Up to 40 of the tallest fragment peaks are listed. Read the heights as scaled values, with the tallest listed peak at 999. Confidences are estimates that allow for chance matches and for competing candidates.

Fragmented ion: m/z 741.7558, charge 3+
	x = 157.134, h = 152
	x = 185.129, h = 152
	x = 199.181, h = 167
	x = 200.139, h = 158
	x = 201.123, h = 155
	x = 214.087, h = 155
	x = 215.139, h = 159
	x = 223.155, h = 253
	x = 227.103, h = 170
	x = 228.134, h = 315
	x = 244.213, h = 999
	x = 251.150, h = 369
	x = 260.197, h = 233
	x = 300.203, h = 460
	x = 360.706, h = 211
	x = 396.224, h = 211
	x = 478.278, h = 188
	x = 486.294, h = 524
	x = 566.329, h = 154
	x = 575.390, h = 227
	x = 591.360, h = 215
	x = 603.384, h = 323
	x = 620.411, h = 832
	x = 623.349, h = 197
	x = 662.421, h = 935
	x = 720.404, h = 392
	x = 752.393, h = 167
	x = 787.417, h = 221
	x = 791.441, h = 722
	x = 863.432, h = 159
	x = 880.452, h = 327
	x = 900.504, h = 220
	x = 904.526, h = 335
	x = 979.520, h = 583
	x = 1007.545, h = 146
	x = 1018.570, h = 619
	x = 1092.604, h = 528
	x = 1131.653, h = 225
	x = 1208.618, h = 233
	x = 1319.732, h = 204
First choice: HLVQIEAINILVQEHPEIK
Estimated confidence: 0.99
Mods: none; Theoretical neutral mass: 2222.2423 Da; Error: +1.5 ppm; Share of listed intensity explained: 60%; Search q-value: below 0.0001; Protein: GDP-Man:Man(3)GlcNAc(2)-PP-Dol alpha-1,2-mannosyltransferase (EHI_093950, C4LYI6); Position in protein: 274-292; Taxon: Entamoeba histolytica; Measured neutral mass: 2222.246 Da; Order taken from the database: H1-L2, V3-Q4, P16-E17, I18-K19
Fragment annotation:
157.13: int AI-CO
185.13: int AI
200.14: int VQ-CO
223.16: a2
227.10: int PE
228.13: int VQ
251.15: b2
260.20: y2
360.71: b6^2+
396.22: b7^2+
478.28: b4
486.29: y4
566.33: b10^2+
591.36: b5
623.35: y5
720.40: b6
752.39: y6
791.44: b7
863.43: y7-NH3
880.45: y7
904.53: b8
979.52: y8
1018.57: b9
1092.60: y9
1131.65: b10
1319.73: y11

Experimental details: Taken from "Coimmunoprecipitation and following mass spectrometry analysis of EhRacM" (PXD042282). The origin of the sample is Entamoeba histolytica HM-1:IMSS. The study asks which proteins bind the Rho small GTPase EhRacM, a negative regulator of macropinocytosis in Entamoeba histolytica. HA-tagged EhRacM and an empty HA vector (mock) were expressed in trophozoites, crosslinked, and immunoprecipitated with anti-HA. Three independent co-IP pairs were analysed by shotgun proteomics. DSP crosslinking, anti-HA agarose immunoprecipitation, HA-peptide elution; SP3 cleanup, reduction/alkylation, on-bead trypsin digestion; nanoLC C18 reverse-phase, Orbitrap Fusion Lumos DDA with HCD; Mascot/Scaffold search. Conditions of this sample: strain: HM-1:IMSS; material: trophozoites; genotype: empty vector (pEhEx-HA mock); treatment: DSP crosslinking; medium: BIS medium; extract: anti-HA co-immunoprecipitation eluate. Proteins were digested with trypsin. The peptides were measured on Orbitrap Fusion Lumos.